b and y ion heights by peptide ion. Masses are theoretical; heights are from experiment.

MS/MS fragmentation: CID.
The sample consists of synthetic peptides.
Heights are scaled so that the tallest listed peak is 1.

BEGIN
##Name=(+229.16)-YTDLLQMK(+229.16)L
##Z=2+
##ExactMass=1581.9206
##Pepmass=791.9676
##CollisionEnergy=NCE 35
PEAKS
393.234 0.130 <b1>
489.360 0.170 <y2>
494.281 0.060 <b2>
609.308 1.000 <b3>
620.400 0.220 <y3>
722.392 0.230 <b4>
726.420 0.840 <b8^2>
748.459 0.290 <y4>
835.476 0.220 <b5>
861.543 0.230 <y5>
963.535 0.220 <b6>
974.627 0.810 <y6>
1089.654 0.140 <y7>
1094.575 0.110 <b7>
1190.702 0.250 <y8>
END

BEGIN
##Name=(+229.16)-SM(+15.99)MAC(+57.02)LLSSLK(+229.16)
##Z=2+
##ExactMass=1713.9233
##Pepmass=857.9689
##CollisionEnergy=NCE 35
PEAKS
376.276 0.060 <y1>
489.360 0.020 <y2>
576.392 0.020 <y3>
663.424 0.040 <y4>
776.508 0.020 <y5>
826.346 1.000 <b5>
1049.623 0.010 <y7>
1052.514 0.020 <b7>
1120.660 0.020 <y8>
1339.662 0.010 <b10>
END

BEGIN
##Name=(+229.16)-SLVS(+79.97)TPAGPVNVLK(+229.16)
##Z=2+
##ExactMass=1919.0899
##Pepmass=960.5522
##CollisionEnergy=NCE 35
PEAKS
317.202 0.070 <b1>
376.276 0.490 <y1>
430.286 0.200 <b2>
489.360 0.230 <y2>
513.829 0.020 <y8^2>
529.355 0.300 <b3>
562.355 0.030 <y9^2>
588.428 0.120 <y3>
696.353 0.020 <b4>
702.471 0.160 <y4>
745.913 0.020 <y12^2>
797.401 0.060 <b5>
801.540 0.100 <y5>
802.455 0.030 <y13^2>
894.453 0.160 <b6>
898.592 0.250 <y6>
965.491 0.020 <b7>
1022.512 0.060 <b8>
1026.651 0.090 <y8>
1119.565 0.020 <b9>
1123.704 1.000 <y9>
1218.633 0.040 <b10>
1224.751 0.390 <y10>
1332.676 0.020 <b11>
1391.750 0.080 <y11>
1431.745 0.060 <b12>
1490.818 0.040 <y12>
1544.829 0.110 <b13>
1603.902 0.030 <y13>
END

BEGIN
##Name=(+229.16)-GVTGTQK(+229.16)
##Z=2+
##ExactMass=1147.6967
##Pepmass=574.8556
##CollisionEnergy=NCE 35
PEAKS
287.192 0.383 <b1>
331.705 0.043 <y4^2>
376.276 0.660 <y1>
382.229 0.032 <y5^2>
386.260 0.596 <b2>
431.763 0.053 <y6^2>
487.308 0.617 <b3>
504.334 0.372 <y2>
544.329 0.575 <b4>
605.382 0.160 <y3>
645.377 0.202 <b5>
662.403 0.660 <y4>
763.451 1.000 <y5>
773.435 0.351 <b6>
862.520 0.223 <y6>
END

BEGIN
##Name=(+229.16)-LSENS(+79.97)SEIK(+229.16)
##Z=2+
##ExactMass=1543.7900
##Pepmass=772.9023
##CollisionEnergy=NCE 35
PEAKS
343.254 0.170 <b1>
376.276 0.620 <y1>
430.286 0.110 <b2>
436.720 0.010 <y5^2>
489.360 1.000 <y2>
558.263 0.040 <y7^2>
559.329 0.200 <b3>
601.779 0.050 <y8^2>
618.402 0.120 <y3>
673.372 0.190 <b4>
705.434 0.760 <y4>
840.370 0.040 <b5>
872.433 0.030 <y5>
986.476 0.060 <y6>
1056.445 0.430 <b7>
1169.529 0.270 <b8>
1202.550 0.130 <y8>
END

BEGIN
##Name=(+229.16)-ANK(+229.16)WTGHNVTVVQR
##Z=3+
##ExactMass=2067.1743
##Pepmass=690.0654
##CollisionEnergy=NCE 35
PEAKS
301.207 0.114 <b1>
303.178 0.057 <y2>
386.758 0.286 <b3^2>
402.246 0.114 <y3>
408.240 0.029 <y7^2>
415.250 0.086 <b2>
476.770 0.086 <y8^2>
479.797 0.514 <b4^2>
501.314 0.171 <y4>
505.281 0.086 <y9^2>
530.321 0.486 <b5^2>
555.804 0.057 <y10^2>
558.832 0.400 <b6^2>
602.362 0.628 <y5>
627.361 0.943 <b7^2>
648.844 0.200 <y11^2>
701.430 0.371 <y6>
733.917 0.457 <b9^2>
772.508 0.114 <b3>
784.441 0.428 <b10^2>
815.473 0.743 <y7>
827.473 0.171 <y12^2>
833.975 0.543 <b11^2>
883.509 0.486 <b12^2>
884.494 0.514 <y13^2>
947.539 1.000 <b13^2>
952.532 0.229 <y8>
958.587 0.400 <b4>
1009.554 0.343 <y9>
1059.635 0.086 <b5>
1110.601 0.200 <y10>
1116.657 0.114 <b6>
1296.681 0.086 <y11>
END

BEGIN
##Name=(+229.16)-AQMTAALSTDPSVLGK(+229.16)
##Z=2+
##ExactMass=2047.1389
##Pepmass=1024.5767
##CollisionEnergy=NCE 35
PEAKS
376.276 0.020 <y1>
429.266 0.050 <b2>
433.297 0.080 <y2>
546.381 0.070 <y3>
560.306 0.050 <b3>
645.450 0.020 <y4>
661.354 0.080 <b4>
732.482 0.130 <y5>
803.428 0.210 <b6>
829.534 1.000 <y6>
916.512 0.210 <b7>
944.561 0.060 <y7>
1003.544 0.090 <b8>
1045.609 0.040 <y8>
1104.592 0.020 <b9>
1132.641 0.160 <y9>
1219.619 0.640 <b10>
1245.725 0.080 <y10>
1316.762 0.060 <y11>
1387.799 0.040 <y12>
1488.847 0.040 <y13>
1502.772 0.020 <b13>
1615.856 0.020 <b14>
1619.888 0.020 <y14>
1747.946 0.010 <y15>
END

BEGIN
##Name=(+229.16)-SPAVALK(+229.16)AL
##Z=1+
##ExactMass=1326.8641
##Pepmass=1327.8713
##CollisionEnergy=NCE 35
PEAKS
485.292 0.050 <b3>
560.397 0.090 <y3>
584.361 0.130 <b4>
655.398 0.200 <b5>
673.481 0.100 <y4>
744.518 0.140 <y5>
768.482 0.170 <b6>
843.586 0.060 <y6>
914.624 0.010 <y7>
1011.676 0.570 <y8>
1125.740 1.000 <b7>
1196.777 0.710 <b8>
END

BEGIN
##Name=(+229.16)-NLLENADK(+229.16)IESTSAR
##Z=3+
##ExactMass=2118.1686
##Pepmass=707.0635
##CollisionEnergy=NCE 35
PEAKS
333.188 0.010 <y3>
344.213 0.134 <b1>
434.236 0.021 <y4>
457.297 0.155 <b2>
521.268 0.258 <y5>
560.830 1.000 <y8^2>
570.381 0.144 <b3>
618.343 0.072 <y9^2>
650.310 0.093 <y6>
653.862 0.041 <y10^2>
678.898 0.278 <b8^2>
699.424 0.082 <b4>
710.883 0.062 <y11^2>
735.440 0.186 <b9^2>
763.394 0.072 <y7>
775.405 0.072 <y12^2>
799.961 0.289 <b10^2>
813.467 0.072 <b5>
831.947 0.124 <y13^2>
843.477 0.103 <b11^2>
884.504 0.082 <b6>
888.489 0.196 <y14^2>
894.001 0.072 <b12^2>
937.517 0.072 <b13^2>
973.036 0.258 <b14^2>
999.531 0.505 <b7>
1120.652 0.031 <y8>
1235.679 0.010 <y9>
END

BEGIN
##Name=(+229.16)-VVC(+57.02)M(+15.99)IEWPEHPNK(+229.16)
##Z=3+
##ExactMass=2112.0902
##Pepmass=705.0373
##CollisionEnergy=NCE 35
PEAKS
294.189 0.034 <y3^2>
362.719 0.172 <y4^2>
376.276 0.276 <y1>
428.307 0.069 <b2>
475.766 0.310 <y6^2>
490.319 0.138 <y2>
568.806 0.448 <y7^2>
587.371 1.000 <y3>
588.338 0.345 <b3>
633.327 0.034 <y8^2>
689.869 0.207 <y9^2>
724.430 0.069 <y4>
735.373 0.103 <b4>
763.870 0.207 <b10^2>
843.402 0.069 <y11^2>
848.457 0.069 <b5>
853.473 0.138 <y5>
869.418 0.069 <b12^2>
892.937 0.069 <y12^2>
950.526 0.241 <y6>
977.500 0.379 <b6>
1163.579 0.207 <b7>
1389.674 0.069 <b9>
END

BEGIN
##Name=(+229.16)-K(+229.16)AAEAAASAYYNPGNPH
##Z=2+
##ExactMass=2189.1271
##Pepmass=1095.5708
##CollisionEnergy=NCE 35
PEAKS
367.172 0.010 <y3>
424.194 0.010 <y4>
521.247 0.370 <y5>
579.848 0.040 <b8^2>
587.428 0.010 <b1>
615.366 0.090 <b9^2>
635.290 0.080 <y6>
658.465 0.040 <b2>
696.898 0.190 <b10^2>
729.502 0.040 <b3>
778.430 0.170 <b11^2>
798.353 0.050 <y7>
835.451 0.740 <b12^2>
858.545 0.120 <b4>
883.978 0.050 <b13^2>
912.488 0.080 <b14^2>
929.582 0.090 <b5>
961.416 0.160 <y8>
969.510 1.000 <b15^2>
1000.619 0.130 <b6>
1018.036 0.110 <b16^2>
1032.453 0.060 <y9>
1071.656 0.140 <b7>
1119.485 0.040 <y10>
1158.688 0.090 <b8>
1190.522 0.040 <y11>
1229.725 0.150 <b9>
1261.560 0.030 <y12>
1332.597 0.030 <y13>
1392.789 0.210 <b10>
1461.639 0.010 <y14>
1532.676 0.020 <y15>
1555.852 0.260 <b11>
1669.895 0.690 <b12>
1823.969 0.040 <b14>
1938.012 0.290 <b15>
END